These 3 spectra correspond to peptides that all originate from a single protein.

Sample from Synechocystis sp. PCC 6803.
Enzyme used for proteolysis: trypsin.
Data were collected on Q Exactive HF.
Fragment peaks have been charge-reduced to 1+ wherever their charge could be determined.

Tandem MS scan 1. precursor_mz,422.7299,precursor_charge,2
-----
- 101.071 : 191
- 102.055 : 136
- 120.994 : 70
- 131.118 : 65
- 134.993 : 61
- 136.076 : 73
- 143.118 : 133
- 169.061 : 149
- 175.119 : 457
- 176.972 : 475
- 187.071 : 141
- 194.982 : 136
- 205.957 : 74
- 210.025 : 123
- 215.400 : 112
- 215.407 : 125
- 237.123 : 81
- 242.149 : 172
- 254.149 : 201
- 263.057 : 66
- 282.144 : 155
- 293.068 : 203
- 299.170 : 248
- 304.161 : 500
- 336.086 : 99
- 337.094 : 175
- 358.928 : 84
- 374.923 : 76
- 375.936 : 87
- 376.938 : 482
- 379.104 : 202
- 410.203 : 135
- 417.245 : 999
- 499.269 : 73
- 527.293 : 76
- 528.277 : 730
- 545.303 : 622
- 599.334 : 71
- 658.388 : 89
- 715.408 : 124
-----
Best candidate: EGLQLER
Certainty: 0.99
Next best: none in contention
What each peak is: 101.071 imm Q, 102.055 a1, 169.061 b2-H2O, 175.119 y1, 187.071 b2, 242.149 int LQ, 282.144 b3-H2O, 299.170 int GLQ, 304.161 y2, 410.203 b4-H2O, 417.245 y3, 527.293 y4-H2O, 528.277 y4-NH3, 545.303 y4, 658.388 y5, 715.408 y6

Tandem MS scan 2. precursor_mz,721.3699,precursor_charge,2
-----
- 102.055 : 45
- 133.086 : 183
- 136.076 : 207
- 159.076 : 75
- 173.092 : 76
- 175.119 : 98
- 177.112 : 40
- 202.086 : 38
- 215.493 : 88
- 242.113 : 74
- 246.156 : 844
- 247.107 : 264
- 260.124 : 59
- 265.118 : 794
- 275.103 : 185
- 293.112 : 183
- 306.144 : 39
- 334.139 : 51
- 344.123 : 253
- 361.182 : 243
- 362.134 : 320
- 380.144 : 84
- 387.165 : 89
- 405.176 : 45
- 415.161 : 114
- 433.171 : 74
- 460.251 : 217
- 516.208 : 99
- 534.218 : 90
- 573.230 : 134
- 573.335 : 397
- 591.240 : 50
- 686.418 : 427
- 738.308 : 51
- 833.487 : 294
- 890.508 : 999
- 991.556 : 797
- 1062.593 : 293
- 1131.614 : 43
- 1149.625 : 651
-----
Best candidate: EYSATGFLLVDAR
Certainty: 0.99
Next best: none in contention
What each peak is: 102.055 a1, 136.076 imm Y, 159.076 int SA, 173.092 int AT, 175.119 y1, 242.113 int SAT-H2O, 246.156 y2, 260.124 int SAT, 265.118 a2, 275.103 b2-H2O, 293.112 b2, 306.144 int TGF, 361.182 y3, 362.134 b3-H2O, 380.144 b3, 433.171 b4-H2O, 460.251 y4, 534.218 b5-H2O, 573.335 y5, 591.240 b6-H2O, 686.418 y6, 738.308 b7-H2O, 833.487 y7, 890.508 y8, 991.556 y9, 1062.593 y10, 1131.614 y11-H2O, 1149.625 y11

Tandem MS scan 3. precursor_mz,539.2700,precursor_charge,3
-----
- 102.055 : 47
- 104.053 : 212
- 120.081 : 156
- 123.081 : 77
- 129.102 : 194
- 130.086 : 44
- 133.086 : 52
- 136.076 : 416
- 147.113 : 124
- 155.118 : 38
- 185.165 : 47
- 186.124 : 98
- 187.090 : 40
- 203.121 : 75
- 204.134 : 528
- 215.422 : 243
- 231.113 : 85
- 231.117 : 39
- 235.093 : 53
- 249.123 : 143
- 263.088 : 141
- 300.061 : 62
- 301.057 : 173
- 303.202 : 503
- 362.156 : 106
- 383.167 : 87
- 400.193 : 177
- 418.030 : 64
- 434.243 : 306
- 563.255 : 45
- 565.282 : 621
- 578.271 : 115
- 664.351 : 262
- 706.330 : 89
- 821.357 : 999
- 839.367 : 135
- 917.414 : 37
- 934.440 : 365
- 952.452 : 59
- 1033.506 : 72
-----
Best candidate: EFYRQDLVMMVGK
Certainty: 0.99
Next best: none in contention
What each peak is: 102.055 a1, 104.053 imm M, 120.081 imm F, 129.102 y1-H2O, 130.086 y1-NH3, 136.076 imm Y, 147.113 y1, 186.124 y2-H2O, 203.121 int VM-CO, 204.134 y2, 231.117 int VM, 235.093 int MM-CO, 249.123 a2, 263.088 int MM, 303.202 y3, 362.156 int VMM, 400.193 int RQD, 434.243 y4, 563.255 int YRQD, 565.282 y5, 578.271 b4-H2O, 664.351 y6, 706.330 b5-H2O, 821.357 b6-H2O, 839.367 b6, 934.440 b7-H2O, 952.452 b7, 1033.506 b8-H2O

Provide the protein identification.
Slr1102 protein (slr1102, P72746).

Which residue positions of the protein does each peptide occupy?
EGLQLER (256-262), EYSATGFLLVDAR (313-325), EFYRQDLVMMVGK (700-712).

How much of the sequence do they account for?
The coverage comes to 33 of 853 residues, or 4%.